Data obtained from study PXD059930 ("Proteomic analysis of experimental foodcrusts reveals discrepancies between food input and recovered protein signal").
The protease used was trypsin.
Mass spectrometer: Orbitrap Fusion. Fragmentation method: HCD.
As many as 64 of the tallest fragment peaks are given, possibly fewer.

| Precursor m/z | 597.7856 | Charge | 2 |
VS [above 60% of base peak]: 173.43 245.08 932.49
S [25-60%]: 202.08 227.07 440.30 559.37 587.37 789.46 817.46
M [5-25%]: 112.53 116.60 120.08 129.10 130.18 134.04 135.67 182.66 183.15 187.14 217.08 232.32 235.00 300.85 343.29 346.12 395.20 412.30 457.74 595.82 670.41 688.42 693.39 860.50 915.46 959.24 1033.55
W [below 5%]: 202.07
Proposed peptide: RIGIFTEDED
Estimated probability: 0.99
Mods: none | Theoretical neutral mass: 1193.5564 Da | Matched intensity: 55% | Precursor neutral mass: 1193.557 Da | Cleavage: one end was not made by the enzyme
Matched peaks:
  932.49 b8
  245.08 y2-H2O
  587.37 b5
  817.46 b7
  440.30 b4
  789.46 a7
  559.37 a5
  412.30 a4
  688.42 b6
  346.12 internal-TED
  915.46 b8-NH3
  134.04 y1
  457.74 b8-H2O 2+
  670.41 b6-H2O
  120.08 imm(F)